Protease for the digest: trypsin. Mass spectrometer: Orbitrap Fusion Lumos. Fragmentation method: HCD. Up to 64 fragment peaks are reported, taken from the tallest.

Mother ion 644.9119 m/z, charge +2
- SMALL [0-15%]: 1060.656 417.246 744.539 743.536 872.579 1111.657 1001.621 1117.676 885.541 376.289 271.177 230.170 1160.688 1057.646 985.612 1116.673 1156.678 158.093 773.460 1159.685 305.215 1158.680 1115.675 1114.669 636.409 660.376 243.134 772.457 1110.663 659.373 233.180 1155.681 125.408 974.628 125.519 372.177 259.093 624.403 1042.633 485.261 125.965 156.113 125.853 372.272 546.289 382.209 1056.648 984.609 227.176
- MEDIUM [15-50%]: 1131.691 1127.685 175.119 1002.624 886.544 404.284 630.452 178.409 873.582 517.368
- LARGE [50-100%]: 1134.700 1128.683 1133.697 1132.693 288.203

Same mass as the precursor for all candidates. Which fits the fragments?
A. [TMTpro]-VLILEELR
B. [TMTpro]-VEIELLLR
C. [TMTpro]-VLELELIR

A, peptide [TMTpro]-VLILEELR. b and y ion matches: 13 for A, 5 for B and 7 for C.

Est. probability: 0.99
Fragment annotation: y1-NH3 158.093 | y1 175.119 | y2-NH3 271.177 | y2 288.203 | tag ion 305.215 | internal LEE 372.177 | a1 376.289 | b1 404.284 | y3 417.246 | internal ILEE 485.261 | b2 517.368 | y4 546.289 | b3 630.452 | y5 659.373 | b4 743.536 | y6 772.457 | b5 872.579 | y7 885.541 | b6 1001.621